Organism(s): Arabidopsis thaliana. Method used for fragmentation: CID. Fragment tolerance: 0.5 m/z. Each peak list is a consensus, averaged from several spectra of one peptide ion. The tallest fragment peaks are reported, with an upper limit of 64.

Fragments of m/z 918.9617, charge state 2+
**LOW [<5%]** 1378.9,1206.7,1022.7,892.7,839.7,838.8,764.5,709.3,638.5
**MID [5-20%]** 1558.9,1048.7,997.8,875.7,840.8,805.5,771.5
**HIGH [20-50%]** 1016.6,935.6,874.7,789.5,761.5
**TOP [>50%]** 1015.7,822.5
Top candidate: (+42.01)-VSLATQM(+15.99)ILPSENGYR (0.90)
Modified residues: acetylation on the N-terminus and oxidation on M7
Calculated mass: 1835.9087 Da
Intensity explained: 89%
Bond coverage: 4 of 15
Order taken from the database: V1-M7, P10-S11, E12-R16
Identified fragments:
- y7, 822.5
- b9, 1015.7
- b9 iso1, 1016.6
- b7, 789.5
- y8, 935.6
- a7, 761.5
- a8, 874.7
- y7-NH3, 805.5
- y9, 1048.7
- b9-H2O, 997.8
- b7-H2O, 771.5
- y5, 638.5